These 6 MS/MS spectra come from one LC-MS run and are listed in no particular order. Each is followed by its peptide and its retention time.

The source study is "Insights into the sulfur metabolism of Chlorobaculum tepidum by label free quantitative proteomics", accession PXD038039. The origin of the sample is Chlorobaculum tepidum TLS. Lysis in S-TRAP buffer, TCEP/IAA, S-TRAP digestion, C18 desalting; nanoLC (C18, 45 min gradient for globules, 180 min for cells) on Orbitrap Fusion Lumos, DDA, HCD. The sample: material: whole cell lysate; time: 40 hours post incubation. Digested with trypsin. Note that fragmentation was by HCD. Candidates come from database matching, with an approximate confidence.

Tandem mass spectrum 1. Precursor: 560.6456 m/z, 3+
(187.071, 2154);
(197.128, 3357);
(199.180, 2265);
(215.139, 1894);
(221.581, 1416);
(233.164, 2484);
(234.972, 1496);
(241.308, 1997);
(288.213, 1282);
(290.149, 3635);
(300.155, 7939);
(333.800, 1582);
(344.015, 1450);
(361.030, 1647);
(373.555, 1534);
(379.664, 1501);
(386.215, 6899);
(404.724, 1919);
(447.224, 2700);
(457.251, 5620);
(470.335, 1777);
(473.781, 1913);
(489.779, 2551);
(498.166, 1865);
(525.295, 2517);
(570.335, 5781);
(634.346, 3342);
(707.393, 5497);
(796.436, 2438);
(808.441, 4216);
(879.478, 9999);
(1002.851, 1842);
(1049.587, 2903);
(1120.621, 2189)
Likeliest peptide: LGELFAAVATHLAPGGR
ID confidence: confident, 99%
Interpreted peaks:
internal GE: 187.071
internal FAA: 290.149
b3: 300.155
y4: 386.215
y8^2: 404.724
internal GELF: 447.224
y5: 457.251
y10^2: 489.779
y11^2: 525.295
y6: 570.335
y13^2: 634.346
y7: 707.393
y8: 808.441
y9: 879.478
y11: 1049.587
y12: 1120.621
Elution time: 168.5 minutes

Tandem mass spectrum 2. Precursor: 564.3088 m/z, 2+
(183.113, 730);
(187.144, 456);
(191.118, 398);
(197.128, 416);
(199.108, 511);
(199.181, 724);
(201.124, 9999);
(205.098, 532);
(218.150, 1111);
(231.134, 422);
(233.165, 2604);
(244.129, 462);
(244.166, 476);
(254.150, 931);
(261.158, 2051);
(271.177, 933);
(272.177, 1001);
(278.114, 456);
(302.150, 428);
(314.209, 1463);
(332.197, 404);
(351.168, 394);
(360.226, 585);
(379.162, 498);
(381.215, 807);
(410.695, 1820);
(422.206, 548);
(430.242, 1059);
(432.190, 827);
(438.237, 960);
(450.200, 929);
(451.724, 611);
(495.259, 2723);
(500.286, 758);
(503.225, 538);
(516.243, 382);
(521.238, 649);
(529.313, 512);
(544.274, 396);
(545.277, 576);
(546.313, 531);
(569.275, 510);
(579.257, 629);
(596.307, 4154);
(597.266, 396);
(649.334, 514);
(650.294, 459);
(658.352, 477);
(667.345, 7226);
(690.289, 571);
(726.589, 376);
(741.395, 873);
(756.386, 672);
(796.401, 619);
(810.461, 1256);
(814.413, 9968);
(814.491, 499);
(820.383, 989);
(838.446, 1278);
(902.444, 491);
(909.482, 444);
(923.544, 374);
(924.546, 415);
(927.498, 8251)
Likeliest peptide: TVIFATGGYAK
ID confidence: confident, 99%
Interpreted peaks:
b2-H2O: 183.113
b2: 201.124
y2: 218.150
internal GGY: 278.114
b3: 314.209
internal IFA: 332.197
internal TGGY: 379.162
y3: 381.215
y4: 438.237
y5: 495.259
y6: 596.307
y7-H2O: 649.334
y7: 667.345
y8-H2O: 796.401
y8: 814.413
y9-H2O: 909.482
y9: 927.498
Elution time: 91.5 minutes

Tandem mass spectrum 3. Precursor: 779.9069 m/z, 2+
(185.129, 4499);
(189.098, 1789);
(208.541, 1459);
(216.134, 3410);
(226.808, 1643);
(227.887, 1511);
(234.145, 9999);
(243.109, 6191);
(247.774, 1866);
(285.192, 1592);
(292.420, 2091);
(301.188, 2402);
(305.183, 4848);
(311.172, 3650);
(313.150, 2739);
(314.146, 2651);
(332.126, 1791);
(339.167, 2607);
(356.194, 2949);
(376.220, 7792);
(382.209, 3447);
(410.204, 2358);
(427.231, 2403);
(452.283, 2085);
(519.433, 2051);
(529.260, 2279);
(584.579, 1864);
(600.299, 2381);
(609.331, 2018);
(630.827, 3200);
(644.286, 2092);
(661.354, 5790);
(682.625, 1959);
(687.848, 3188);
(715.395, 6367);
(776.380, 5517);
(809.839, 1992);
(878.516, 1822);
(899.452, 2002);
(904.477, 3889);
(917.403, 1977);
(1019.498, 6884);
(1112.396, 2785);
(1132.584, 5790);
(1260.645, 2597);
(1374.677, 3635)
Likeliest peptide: ALNGALDKDGLDAASK
ID confidence: confident, 99%
Interpreted peaks:
b2: 185.129
y2-H2O: 216.134
y2: 234.145
internal NGA: 243.109
y3: 305.183
b4-NH3: 339.167
b4: 356.194
y4: 376.220
b5-NH3: 410.204
b5: 427.231
y13^2: 630.827
y7: 661.354
y14^2: 687.848
y8: 776.380
y9: 904.477
y10: 1019.498
y11: 1132.584
y13: 1260.645
y14: 1374.677
Elution time: 77.2 minutes

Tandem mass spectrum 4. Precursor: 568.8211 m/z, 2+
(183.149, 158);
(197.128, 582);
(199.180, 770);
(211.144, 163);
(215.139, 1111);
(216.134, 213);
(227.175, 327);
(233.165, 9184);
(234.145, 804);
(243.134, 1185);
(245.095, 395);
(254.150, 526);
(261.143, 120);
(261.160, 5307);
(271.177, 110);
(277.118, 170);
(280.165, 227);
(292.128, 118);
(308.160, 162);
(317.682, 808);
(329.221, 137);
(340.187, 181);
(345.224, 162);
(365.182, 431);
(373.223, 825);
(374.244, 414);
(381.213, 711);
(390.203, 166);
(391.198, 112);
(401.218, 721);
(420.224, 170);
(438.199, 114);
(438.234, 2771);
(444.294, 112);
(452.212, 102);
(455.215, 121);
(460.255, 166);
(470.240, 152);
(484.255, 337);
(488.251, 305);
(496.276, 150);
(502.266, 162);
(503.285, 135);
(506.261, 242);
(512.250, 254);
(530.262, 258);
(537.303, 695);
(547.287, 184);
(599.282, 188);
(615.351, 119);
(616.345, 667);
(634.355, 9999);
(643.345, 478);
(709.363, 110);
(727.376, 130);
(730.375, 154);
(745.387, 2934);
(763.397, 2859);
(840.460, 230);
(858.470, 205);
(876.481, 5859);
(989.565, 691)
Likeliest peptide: FLIEPVGFSK
ID confidence: confident, 99%
Interpreted peaks:
internal PV: 197.128
internal LI-CO: 199.180
internal IE-CO: 215.139
y2-H2O: 216.134
internal LI: 227.175
a2: 233.165
y2: 234.145
internal IE: 243.134
internal PVG: 254.150
b2: 261.160
internal GFS: 292.128
y6^2: 317.682
internal IEP: 340.187
b3: 374.244
y3: 381.213
internal VGFS: 391.198
internal PVGF: 401.218
y4-H2O: 420.224
y4: 438.234
internal PVGFS: 488.251
b4: 503.285
y5: 537.303
y6-H2O: 616.345
y6: 634.355
y7-H2O: 745.387
y7: 763.397
y8-H2O: 858.470
y8: 876.481
y9: 989.565
Elution time: 133.2 minutes

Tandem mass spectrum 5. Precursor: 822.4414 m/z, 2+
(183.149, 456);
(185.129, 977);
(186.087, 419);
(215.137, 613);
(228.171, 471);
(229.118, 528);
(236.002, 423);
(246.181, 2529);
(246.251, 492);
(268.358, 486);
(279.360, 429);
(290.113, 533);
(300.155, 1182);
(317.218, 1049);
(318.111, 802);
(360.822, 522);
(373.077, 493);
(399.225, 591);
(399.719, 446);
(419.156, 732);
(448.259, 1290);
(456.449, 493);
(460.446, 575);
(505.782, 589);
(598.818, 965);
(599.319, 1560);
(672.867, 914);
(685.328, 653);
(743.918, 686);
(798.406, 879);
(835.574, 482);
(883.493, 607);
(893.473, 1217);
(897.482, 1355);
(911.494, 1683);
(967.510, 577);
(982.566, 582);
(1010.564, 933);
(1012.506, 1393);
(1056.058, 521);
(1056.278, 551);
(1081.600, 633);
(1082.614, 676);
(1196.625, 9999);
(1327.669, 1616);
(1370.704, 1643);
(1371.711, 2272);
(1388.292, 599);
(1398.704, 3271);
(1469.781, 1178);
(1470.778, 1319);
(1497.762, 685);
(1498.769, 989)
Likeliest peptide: ALDVLRNEVADMAVK
ID confidence: confident, 99%
Interpreted peaks:
b2: 185.129
y2-H2O: 228.171
internal LD: 229.118
y2: 246.181
b3: 300.155
y3: 317.218
internal ADM: 318.111
b4: 399.225
y4: 448.259
b9^2: 505.782
b11^2: 598.818
y12^2: 672.867
a8: 883.493
b8: 911.494
a9: 982.566
b9: 1010.564
b10: 1081.600
b11: 1196.625
b12: 1327.669
a13: 1370.704
a13 13C: 1371.711
b13: 1398.704
a14: 1469.781
a14 13C: 1470.778
b14: 1497.762
b14 13C: 1498.769
Elution time: 132.3 minutes

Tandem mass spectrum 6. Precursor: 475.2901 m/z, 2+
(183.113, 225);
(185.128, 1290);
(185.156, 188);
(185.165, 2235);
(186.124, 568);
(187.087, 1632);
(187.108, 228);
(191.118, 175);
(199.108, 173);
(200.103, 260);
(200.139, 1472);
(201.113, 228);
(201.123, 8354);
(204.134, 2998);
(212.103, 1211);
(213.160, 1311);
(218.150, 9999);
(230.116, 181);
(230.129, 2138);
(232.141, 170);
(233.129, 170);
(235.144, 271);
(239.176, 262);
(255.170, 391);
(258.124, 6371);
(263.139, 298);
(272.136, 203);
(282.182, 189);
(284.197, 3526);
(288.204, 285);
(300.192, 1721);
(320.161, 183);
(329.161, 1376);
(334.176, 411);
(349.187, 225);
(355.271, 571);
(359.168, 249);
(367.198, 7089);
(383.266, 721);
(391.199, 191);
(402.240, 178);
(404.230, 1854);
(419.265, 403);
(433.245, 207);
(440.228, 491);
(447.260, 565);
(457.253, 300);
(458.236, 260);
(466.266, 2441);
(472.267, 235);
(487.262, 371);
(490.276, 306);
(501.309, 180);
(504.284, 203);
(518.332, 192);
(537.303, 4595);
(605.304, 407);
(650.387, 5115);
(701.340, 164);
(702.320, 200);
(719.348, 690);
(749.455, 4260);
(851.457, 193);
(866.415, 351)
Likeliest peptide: SLVLAVYGK
ID confidence: confident, 99%
Interpreted peaks:
b2-H2O: 183.113
internal LA: 185.128
internal LV-CO: 185.165
y2-H2O: 186.124
y2-NH3: 187.108
b2: 201.123
y2: 204.134
internal LV: 213.160
internal VY-CO: 235.144
internal VY: 263.139
b3-H2O: 282.182
internal VLA: 284.197
b3: 300.192
internal VYG: 320.161
internal AVY: 334.176
y3-H2O: 349.187
y3: 367.198
internal VLAV: 383.266
internal AVYG: 391.199
internal LAVY: 447.260
y4: 466.266
y5: 537.303
y6: 650.387
y7: 749.455
Elution time: 106.3 minutes